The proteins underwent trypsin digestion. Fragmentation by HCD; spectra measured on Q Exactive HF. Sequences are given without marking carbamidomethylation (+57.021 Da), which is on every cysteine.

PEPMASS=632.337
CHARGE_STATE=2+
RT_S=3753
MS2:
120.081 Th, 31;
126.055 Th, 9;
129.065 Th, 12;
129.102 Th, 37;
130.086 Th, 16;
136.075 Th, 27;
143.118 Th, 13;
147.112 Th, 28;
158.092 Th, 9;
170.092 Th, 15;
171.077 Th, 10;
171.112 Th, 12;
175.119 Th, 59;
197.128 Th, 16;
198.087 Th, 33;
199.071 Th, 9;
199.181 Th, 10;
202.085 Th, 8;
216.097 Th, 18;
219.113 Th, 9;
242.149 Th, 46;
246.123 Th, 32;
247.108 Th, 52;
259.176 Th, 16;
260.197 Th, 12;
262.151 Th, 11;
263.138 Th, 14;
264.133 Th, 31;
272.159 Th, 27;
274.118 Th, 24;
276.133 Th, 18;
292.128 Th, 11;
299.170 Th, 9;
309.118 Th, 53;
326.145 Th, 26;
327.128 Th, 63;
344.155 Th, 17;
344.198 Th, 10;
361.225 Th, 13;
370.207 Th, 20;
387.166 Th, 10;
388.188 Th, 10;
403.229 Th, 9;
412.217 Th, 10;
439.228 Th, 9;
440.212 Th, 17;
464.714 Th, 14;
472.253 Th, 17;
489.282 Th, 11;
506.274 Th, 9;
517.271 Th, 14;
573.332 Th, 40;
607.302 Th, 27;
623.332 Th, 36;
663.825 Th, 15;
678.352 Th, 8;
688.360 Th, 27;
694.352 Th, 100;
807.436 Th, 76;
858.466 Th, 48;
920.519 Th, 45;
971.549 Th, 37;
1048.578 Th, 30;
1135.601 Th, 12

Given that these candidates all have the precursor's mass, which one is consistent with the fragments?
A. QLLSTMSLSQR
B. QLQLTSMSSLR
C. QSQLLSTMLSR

Choice C, QSQLLSTMLSR. b and y ions matched: 3 for A, 4 for B and 10 for C.

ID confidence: 99%
Matched peaks:
y1 +R	175.119
y2 +S	262.151
y4 +ML	506.274
y6 +ST	694.352
y7 +L	807.436
y8 +L	920.519
y9 +Q	1048.578
y10 +S	1135.601
b2 +QS	216.097
b3 +Q	344.155
y1-NH3	158.092
b2-H2O	198.087
b2-NH3	199.071
b3-H2O	326.145
b3-NH3	327.128
b4-H2O	439.228
b4-NH3	440.212
p-H2O 2+	623.332